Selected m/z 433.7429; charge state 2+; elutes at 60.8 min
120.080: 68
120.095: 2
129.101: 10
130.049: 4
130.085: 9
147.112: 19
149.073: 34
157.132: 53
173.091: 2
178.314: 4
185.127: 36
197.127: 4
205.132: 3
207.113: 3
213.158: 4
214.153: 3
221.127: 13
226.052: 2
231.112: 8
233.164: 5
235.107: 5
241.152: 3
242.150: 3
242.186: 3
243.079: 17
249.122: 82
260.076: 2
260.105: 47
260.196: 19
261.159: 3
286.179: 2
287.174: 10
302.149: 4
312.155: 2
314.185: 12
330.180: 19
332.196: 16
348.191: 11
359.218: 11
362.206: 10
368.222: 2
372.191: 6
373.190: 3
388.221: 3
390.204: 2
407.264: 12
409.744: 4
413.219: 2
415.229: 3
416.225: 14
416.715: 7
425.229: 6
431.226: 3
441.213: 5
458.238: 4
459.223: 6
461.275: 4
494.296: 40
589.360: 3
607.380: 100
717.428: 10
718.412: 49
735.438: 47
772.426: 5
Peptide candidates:
#1 MQISFLK	99%
Monoisotopic mass: 865.4732 Da
Precursor mass error: -2.2 ppm
Bonds covered: 6 of 6
Order not shown by the fragments: none
Interpreted peaks:
| m/z | ion |
|---|---|
| 147.11 | y1 |
| 260.20 | y2 |
| 407.26 | y3 |
| 494.30 | y4 |
| 607.38 | y5 |
| 735.44 | y6 |
| 368.22 | y6++ |
| 260.11 | b2 |
| 373.19 | b3 |
| 129.10 | y1-H2O |
| 130.09 | y1-NH3 |
| 242.19 | y2-H2O |
| 717.43 | y6-H2O |
| 718.41 | y6-NH3 |
| 359.22 | y6-H2O++ |
| 243.08 | b2-NH3 |
| 425.23 | p-NH3++ |
| 207.11 | int SF-CO |
| 214.15 | int QI-CO |
| 233.16 | int FL-CO |
| 235.11 | int SF |
| 242.15 | int QI |
| 261.16 | int FL |
| 330.18 | int ISF-H2O |
| 348.19 | int ISF |
| 461.28 | int ISFL |
| 120.08 | imm. F |

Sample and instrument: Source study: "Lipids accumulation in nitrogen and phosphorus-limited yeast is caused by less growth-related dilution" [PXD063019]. The study's record names Yarrowia lipolytica and Rhodotorula toruloides. The sample: strain: IFO0880; material: cells; method: label-free data-dependent acquisition, Orbitrap Fusion Lumos. Digest: trypsin. Dissociation method: HCD.